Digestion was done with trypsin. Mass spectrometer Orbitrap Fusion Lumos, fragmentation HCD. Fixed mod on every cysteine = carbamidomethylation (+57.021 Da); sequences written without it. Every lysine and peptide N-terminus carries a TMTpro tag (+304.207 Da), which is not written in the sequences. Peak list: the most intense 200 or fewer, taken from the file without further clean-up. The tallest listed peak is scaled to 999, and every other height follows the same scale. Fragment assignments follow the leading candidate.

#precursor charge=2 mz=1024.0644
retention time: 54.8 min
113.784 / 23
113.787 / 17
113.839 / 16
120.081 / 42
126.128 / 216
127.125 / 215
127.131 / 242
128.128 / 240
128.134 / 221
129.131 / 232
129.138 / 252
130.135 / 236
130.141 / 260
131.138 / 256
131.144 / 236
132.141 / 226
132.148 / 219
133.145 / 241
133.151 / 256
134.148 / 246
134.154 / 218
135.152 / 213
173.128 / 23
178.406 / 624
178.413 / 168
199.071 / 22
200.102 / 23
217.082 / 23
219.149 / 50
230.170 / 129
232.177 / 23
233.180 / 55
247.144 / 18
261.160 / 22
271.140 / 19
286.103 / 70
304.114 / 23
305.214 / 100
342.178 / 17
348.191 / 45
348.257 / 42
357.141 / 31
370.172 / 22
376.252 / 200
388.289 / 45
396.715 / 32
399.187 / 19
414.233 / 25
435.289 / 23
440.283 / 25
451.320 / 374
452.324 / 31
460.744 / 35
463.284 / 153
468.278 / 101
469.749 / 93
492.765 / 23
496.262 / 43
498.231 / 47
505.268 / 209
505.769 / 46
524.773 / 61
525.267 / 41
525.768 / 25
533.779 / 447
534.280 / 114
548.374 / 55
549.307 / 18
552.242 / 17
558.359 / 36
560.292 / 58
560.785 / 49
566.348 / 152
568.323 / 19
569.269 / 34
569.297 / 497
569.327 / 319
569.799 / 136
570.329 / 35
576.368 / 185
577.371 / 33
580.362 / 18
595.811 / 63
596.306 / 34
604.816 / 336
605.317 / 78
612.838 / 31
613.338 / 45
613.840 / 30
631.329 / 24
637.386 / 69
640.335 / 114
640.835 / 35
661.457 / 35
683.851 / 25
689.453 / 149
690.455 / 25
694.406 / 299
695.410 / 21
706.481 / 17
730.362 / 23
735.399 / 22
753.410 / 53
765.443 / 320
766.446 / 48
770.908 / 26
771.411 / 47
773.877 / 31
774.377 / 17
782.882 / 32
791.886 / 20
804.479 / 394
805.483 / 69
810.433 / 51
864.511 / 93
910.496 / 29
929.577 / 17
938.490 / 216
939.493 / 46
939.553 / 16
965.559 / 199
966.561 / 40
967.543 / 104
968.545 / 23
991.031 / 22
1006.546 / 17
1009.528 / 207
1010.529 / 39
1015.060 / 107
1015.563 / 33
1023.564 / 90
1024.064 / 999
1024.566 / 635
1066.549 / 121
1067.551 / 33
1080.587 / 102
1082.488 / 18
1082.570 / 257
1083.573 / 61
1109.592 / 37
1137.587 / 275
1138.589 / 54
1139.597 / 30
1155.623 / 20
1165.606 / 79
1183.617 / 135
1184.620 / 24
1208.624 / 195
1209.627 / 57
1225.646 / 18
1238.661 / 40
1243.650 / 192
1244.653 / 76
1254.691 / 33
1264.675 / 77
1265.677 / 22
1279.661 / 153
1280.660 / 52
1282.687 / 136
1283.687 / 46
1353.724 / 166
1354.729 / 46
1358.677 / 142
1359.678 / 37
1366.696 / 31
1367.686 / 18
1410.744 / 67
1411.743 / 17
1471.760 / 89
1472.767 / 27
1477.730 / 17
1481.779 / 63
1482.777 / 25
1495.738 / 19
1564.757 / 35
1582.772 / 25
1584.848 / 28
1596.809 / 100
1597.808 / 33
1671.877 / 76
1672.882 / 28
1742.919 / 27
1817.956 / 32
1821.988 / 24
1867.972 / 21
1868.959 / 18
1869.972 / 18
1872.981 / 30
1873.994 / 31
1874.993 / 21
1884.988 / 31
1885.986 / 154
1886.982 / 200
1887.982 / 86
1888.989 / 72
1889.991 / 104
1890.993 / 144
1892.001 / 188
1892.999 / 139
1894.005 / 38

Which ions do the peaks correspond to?
mz,ion
451.320,y1 +K
566.348,y2 +D
637.386,y3 +A
694.406,y4 +G
765.443,y5 +A
864.511,y6 +V
965.559,y7 +T
1080.587,y8 +D
1243.650,y9 +Y
1358.677,y10 +D
1471.760,y11 +L
1584.848,y12 +L
1671.877,y13 +S
376.252,b1 +A
463.284,b2 +S
576.368,b3 +L
689.453,b4 +L
804.479,b5 +D
967.543,b6 +Y
1082.570,b7 +D
1183.617,b8 +T
1282.687,b9 +V
1353.724,b10 +A
1410.744,b11 +G
1481.779,b12 +A
1596.809,b13 +D
1225.646,y9-H2O
558.359,b3-H2O
1165.606,b8-H2O
1264.675,b9-H2O
348.257,a1
435.289,a2
548.374,a3
661.457,a4
939.553,a6
1155.623,a8
1254.691,a9
1015.060,precursor-H2O++
1024.064,precursor++
199.071,internal-DT-H2O
200.102,internal-AGA
217.082,internal-DT
505.268,internal-LLDY
305.214,tag ion
126.128,tag reporter
127.125,tag reporter
127.131,tag reporter
128.128,tag reporter
128.134,tag reporter
129.131,tag reporter
129.138,tag reporter
130.135,tag reporter
130.141,tag reporter
131.138,tag reporter
131.144,tag reporter
132.141,tag reporter
132.148,tag reporter
133.145,tag reporter
133.151,tag reporter
134.148,tag reporter
134.154,tag reporter
135.152,tag reporter
452.324,y1 isotope
577.371,b3 isotope
690.455,b4 isotope
695.410,y4 isotope
766.446,y5 isotope
805.483,b5 isotope
966.561,y7 isotope
968.545,b6 isotope
1015.563,precursor-H2O++ isotope
1024.566,precursor++ isotope
1083.573,b7 isotope
1184.620,b8 isotope
1244.653,y9 isotope
1265.677,b9-H2O isotope
1283.687,b9 isotope
1354.729,b10 isotope
1359.678,y10 isotope
1411.743,b11 isotope
1472.767,y11 isotope
1482.777,b12 isotope
1597.808,b13 isotope
1672.882,y13 isotope

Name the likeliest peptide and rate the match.
1. ASLLDYDTVAGADK: very high, 99%